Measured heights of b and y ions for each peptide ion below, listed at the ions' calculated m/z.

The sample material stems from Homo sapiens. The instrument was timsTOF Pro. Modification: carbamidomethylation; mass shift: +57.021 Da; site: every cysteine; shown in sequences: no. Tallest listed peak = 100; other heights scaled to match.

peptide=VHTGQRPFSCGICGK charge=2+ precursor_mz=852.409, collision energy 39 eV
> 1340.653  13 <b12>
> 1227.569  24 <b11>
> 1181.555  12 <y10>
> 1170.547  40 <b10>
> 1025.454  45 <y9>
> 1010.517  46 <b9>
> 923.485  10 <b8>
> 781.333  52 <y7>
> 694.301  24 <y6>
> 679.363  54 <b6>
> 477.249  10 <y4>
> 364.165  60 <y3>
> 338.182  100 <b3>

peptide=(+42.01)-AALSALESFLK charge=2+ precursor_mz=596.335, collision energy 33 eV
> 1078.614  62 <y10>
> 1007.577  62 <y9>
> 894.493  69 <y8>
> 807.461  49 <y7>
> 736.424  72 <y6>
> 623.340  100 <y5>
> 494.297  82 <y4>
> 456.245  45 <b5>
> 407.265  48 <y3>
> 385.208  51 <b4>
> 298.176  50 <b3>
> 260.197  42 <y2>

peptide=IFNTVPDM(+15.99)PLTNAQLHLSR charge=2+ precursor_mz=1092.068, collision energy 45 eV
> 1608.816  18 <y14>
> 1249.701  59 <y11>
> 1152.648  34 <y10>
> 1039.564  52 <y9>
> 934.434  33 <b8>
> 753.437  93 <y6>
> 625.378  100 <y5>
> 575.319  36 <b5>
> 512.294  79 <y4>
> 476.250  77 <b4>
> 375.235  80 <y3>
> 375.203  95 <b3>

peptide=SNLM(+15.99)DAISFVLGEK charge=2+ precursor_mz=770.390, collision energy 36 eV
> 1338.697  1 <y12>
> 1264.624  3 <b12>
> 1225.613  19 <y11>
> 1207.603  3 <b11>
> 1094.519  4 <b10>
> 1078.578  31 <y10>
> 995.450  9 <b9>
> 963.551  12 <y9>
> 892.514  40 <y8>
> 848.382  6 <b8>
> 779.430  100 <y7>
> 761.350  16 <b7>
> 692.398  34 <y6>
> 648.266  36 <b6>
> 577.229  27 <b5>
> 545.329  29 <y5>
> 462.202  27 <b4>
> 446.261  51 <y4>
> 333.177  41 <y3>
> 315.166  30 <b3>
> 276.155  14 <y2>
> 202.082  21 <b2>

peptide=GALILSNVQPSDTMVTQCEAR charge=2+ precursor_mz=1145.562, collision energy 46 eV
> 1621.731  36 <y14>
> 1522.662  18 <y13>
> 1394.604  35 <y12>
> 1210.519  30 <y10>
> 1195.632  13 <b12>
> 1095.492  16 <y9>
> 1080.605  34 <b11>
> 994.444  13 <y8>
> 993.573  27 <b10>
> 896.520  57 <b9>
> 863.404  6 <y7>
> 768.461  32 <b8>
> 764.336  45 <y6>
> 669.393  23 <b7>
> 663.288  36 <y5>
> 555.350  33 <b6>
> 535.229  39 <y4>
> 468.318  100 <b5>
> 375.199  20 <y3>
> 355.234  31 <b4>

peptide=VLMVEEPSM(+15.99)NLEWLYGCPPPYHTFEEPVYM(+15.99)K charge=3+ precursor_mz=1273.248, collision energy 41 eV
> 1688.238  38 <y27^2>
> 1559.195  31 <y25^2>
> 1393.635  100 <y22^2>
> 1380.629  90 <b23^2>
> 1215.550  55 <y19^2>
> 1146.517  69 <b10>
> 1122.511  31 <y18^2>
> 984.437  13 <y16^2>
> 911.418  13 <y7>
> 782.375  36 <y6>
> 701.354  54 <b6>
> 653.333  38 <y5>
> 572.311  76 <b5>
> 443.269  87 <b4>
> 344.200  37 <b3>
> 213.160  82 <b2>

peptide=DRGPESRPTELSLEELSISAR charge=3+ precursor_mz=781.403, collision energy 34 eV
> 1217.674  28 <y11>
> 1104.589  39 <y10>
> 1049.027  53 <b19^2>
> 1007.526  100 <y18^2>
> 905.453  17 <b16^2>
> 904.473  81 <y8>
> 894.479  40 <y16^2>
> 848.910  39 <b15^2>
> 784.389  49 <b14^2>
> 775.431  56 <y7>
> 719.868  44 <b13^2>
> 663.326  73 <b12^2>
> 642.284  49 <b6>
> 619.810  61 <b11^2>
> 563.268  48 <b10^2>
> 555.252  43 <b5>
> 533.304  59 <y5>
> 399.696  76 <b7^2>
> 333.188  41 <y3>

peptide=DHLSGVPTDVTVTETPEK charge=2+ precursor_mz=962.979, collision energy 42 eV
> 1672.864  25 <y16>
> 1552.749  6 <b15>
> 1451.701  15 <b14>
> 1322.659  20 <b13>
> 1316.658  48 <y12>
> 1118.558  38 <y10>
> 1021.495  21 <b10>
> 922.427  16 <b9>
> 904.462  15 <y8>
> 807.400  27 <b8>
> 803.415  32 <y7>
> 706.352  24 <b7>
> 704.346  43 <y6>
> 609.299  88 <b6>
> 603.298  21 <y5>
> 510.231  37 <b5>
> 474.256  24 <y4>
> 453.209  33 <b4>
> 373.208  27 <y3>
> 366.177  58 <b3>
> 253.093  100 <b2>